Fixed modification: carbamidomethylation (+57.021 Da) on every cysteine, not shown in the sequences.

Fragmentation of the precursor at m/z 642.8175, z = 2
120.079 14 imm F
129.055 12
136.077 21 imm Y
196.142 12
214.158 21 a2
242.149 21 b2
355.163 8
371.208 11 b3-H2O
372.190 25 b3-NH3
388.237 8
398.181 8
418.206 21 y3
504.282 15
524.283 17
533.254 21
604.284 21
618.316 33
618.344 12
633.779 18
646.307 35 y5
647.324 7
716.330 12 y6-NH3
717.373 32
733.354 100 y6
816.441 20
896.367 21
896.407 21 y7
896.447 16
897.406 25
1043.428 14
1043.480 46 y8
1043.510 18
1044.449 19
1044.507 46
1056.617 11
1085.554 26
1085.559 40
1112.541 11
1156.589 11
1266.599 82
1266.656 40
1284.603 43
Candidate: QLFYSLDQDR
Assignment confidence: 99%
Modified residues: none
Chemical formula: C57H85N15O19
Monoisotopic mass: 1283.6146 Da
Matched intensity: 34%
Bond coverage: 5 of 9
Neutral mass: 1283.620 Da
Order not fixed by the main ion series: Q1-L2, L6-D7, Q8-R10

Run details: Taxonomy: Fasciola hepatica. Enzyme used for proteolysis: trypsin.